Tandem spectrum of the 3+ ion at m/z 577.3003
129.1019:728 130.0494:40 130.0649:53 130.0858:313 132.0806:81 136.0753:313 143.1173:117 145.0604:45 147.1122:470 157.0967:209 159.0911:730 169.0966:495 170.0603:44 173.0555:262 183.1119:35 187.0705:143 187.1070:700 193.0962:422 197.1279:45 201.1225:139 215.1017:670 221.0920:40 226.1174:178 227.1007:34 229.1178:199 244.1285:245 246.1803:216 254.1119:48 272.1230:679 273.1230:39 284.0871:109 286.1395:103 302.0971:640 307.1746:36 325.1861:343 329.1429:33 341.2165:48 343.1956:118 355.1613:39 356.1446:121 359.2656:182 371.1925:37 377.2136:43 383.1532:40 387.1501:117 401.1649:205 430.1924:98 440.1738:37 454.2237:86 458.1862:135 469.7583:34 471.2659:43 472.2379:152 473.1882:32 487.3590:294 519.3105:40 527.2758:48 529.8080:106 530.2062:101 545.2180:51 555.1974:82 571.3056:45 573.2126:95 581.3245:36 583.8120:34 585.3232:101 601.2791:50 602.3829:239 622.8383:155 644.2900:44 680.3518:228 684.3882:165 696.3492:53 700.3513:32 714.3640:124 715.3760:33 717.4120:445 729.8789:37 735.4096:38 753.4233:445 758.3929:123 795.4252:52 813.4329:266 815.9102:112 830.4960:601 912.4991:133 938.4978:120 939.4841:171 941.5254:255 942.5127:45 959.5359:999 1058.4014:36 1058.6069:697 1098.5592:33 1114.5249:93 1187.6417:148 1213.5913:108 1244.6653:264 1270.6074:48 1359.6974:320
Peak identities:
| m/z | ion |
|---|---|
| 959.54 | y8 |
| 129.10 | y1-H2O |
| 187.11 | a2 |
| 1058.61 | y9 |
| 272.12 | b3 |
| 215.10 | b2 |
| 302.10 | internal-DGE |
| 830.50 | y7 |
| 147.11 | y1 |
| 717.41 | y6 |
| 1359.70 | y12 |
| 130.09 | y1-NH3 |
| 487.36 | y4 |
| 1244.67 | y11 |
| 173.06 | internal-DG |
| 941.53 | y8-H2O |
| 244.13 | a3 |
| 602.38 | y5 |
| 680.35 | y12++ |
| 246.18 | y2 |
| 157.10 | internal-GV |
| 401.16 | internal-VDGE |
| 229.12 | internal-EV |
| 359.27 | y3 |
| 622.84 | y11++ |
| 472.24 | internal-LDDK |
| 1187.64 | y10 |
| 187.07 | internal-GE |
| 201.12 | internal-EV-CO |
| 758.39 | y14++ |
| 343.20 | a4 |
| 387.15 | internal-DGVD |
| 815.91 | y15++ |
| 284.09 | internal-DGE-H2O |
| 529.81 | y9++ |
| 286.14 | internal-GEV |
| 585.32 | y10-H2O++ |
| 254.11 | b3-H2O |
| 942.51 | y8-NH3 |
| 145.06 | internal-DG-CO |
| 471.27 | y8-H2O++ |
| 371.19 | b4 |
| 729.88 | y13++ |
| 329.14 | internal-GVDG |
| 473.19 | internal-ELDD |
Leading candidate: VDGVDGEVELDDKLVK
How sure: 99%
Modified residues: none
Chemical formula: C74H124N18O29
Monoisotopic mass: 1728.8782 Da
Precursor mass error: +0.5 ppm
Taxon: Saccharomyces cerevisiae
Residues whose order the peaks leave open: none

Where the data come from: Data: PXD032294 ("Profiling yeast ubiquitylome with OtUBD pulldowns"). The specimen is from Saccharomyces cerevisiae. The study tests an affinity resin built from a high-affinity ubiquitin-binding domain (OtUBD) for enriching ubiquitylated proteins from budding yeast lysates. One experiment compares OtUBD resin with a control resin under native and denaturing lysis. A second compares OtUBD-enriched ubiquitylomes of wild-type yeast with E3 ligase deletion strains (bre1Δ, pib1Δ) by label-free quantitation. Experimental condition: material: whole cell lysate, affinity pulldown eluate; medium: YPD; time: mid-exponential phase. The digest was prepared with trypsin. Instrument: Q Exactive.